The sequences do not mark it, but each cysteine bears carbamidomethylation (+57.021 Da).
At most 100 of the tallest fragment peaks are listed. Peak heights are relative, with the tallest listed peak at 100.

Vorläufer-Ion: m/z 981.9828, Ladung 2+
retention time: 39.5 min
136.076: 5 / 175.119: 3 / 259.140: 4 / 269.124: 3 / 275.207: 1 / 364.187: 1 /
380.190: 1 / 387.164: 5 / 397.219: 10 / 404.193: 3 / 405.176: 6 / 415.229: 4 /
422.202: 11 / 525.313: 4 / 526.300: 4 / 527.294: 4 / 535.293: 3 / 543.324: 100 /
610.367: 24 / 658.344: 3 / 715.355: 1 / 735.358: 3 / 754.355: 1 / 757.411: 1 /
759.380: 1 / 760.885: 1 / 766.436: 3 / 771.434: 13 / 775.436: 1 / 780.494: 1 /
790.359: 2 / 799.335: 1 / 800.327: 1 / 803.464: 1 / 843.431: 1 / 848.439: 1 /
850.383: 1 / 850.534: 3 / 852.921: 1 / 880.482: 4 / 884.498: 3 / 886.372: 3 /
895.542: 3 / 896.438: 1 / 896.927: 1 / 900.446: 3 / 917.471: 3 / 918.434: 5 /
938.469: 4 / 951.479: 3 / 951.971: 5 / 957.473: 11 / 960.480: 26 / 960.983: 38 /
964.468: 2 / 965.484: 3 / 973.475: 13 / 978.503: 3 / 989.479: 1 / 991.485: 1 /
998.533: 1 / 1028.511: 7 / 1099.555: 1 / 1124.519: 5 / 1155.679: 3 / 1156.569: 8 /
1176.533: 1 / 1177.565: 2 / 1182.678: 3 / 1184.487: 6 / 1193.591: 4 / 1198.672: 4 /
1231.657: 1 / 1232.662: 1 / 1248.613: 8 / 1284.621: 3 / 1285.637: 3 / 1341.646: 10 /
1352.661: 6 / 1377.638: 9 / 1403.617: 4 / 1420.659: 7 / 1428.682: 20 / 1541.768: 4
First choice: [Carbamyl]-KSYLSGGAGAAGGGGADPGNKK (prob. 0.99)
Molecular formula: C81H131N27O30 | Theoretical neutral mass: 1961.9555 Da | Cleavages seen: 16 of 21 | From protein: Transcriptional repressor protein YY1 (YY1, P25490) | Location: 183-204 | Species: Homo sapiens
Ion assignments: 136.076: imm(Y) | 259.140: b2 | 269.124: int. PGN | 275.207: y2 | 364.187: int. SYL | 397.219: int. PGNK | 404.193: b3-H2O | 405.176: b3-NH3 | 422.202: b3 | 526.300: y5-NH3 | 535.293: b4 | 543.324: y5 | 658.344: y6 | 790.359: b8-NH3 | 843.431: y9 | 852.921: y20^2+ | 896.438: y21^2+ | 900.446: y10 | 918.434: b10-NH3 | 957.473: y11 | 973.475: precursor-NH3^2+ | 989.479: b11-NH3 | 1028.511: y12 | 1099.555: y13 | 1156.569: y14 | 1177.565: b14 | 1284.621: y16 | 1341.646: y17 | 1403.617: b17-NH3 | 1420.659: b17 | 1428.682: y18 | 1541.768: y19

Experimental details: In terms of species, the sample is from Homo sapiens. The proteins were cleaved with trypsin. Note that fragmentation was by HCD.